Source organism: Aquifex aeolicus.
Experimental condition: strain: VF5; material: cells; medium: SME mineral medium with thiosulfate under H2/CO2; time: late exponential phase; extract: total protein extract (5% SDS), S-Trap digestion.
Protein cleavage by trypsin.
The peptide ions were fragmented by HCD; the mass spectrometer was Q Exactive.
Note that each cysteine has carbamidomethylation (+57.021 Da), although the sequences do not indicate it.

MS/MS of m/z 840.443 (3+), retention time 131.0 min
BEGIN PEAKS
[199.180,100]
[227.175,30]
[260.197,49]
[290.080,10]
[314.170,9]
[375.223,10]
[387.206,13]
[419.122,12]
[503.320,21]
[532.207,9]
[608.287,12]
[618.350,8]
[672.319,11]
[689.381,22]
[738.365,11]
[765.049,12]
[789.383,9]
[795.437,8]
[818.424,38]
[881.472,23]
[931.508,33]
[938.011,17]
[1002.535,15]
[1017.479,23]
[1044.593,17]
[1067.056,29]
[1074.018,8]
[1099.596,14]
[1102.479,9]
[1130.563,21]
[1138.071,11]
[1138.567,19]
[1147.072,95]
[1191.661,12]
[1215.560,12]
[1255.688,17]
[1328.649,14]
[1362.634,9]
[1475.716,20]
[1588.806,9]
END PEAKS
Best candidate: LICEELGDRELFLLEADKDLK
Confidence in the match: 99%
Could also be: none close
Calculated mass: 2518.2989 Da | Intensity explained: 87% | Bonds covered: 15 of 20 | Protein: Uncharacterized protein aq_1163 (aq_1163, O67227) | Organism: Aquifex aeolicus | Stretches of unproven order: G7-E10, L20-K21
What each peak is:
* 199.180 = a2+
* 1147.072 = y19++
* 260.197 = y2+
* 818.424 = y7+
* 931.508 = y8+
* 227.175 = b2+
* 1067.056 = y18++
* 881.472 = y15++
* 689.381 = y6+
* 1130.563 = b19++
* 503.320 = y4+
* 1475.716 = b12+
* 1138.567 = y19-NH3++
* 1044.593 = y9+
* 938.011 = y16++
* 1002.535 = y17++
* 1328.649 = b11+
* 387.206 = b3+
* 608.287 = b10++
* 765.049 = y19+++
* 419.122 = int CEE
* 1215.560 = b10+
* 1191.661 = y10+
* 738.365 = b12++
* 1138.071 = y19-H2O++
* 290.080 = int CE
* 375.223 = y3+
* 1588.806 = b13+
* 314.170 = int LEA
* 532.207 = int ICEE
* 618.350 = y5+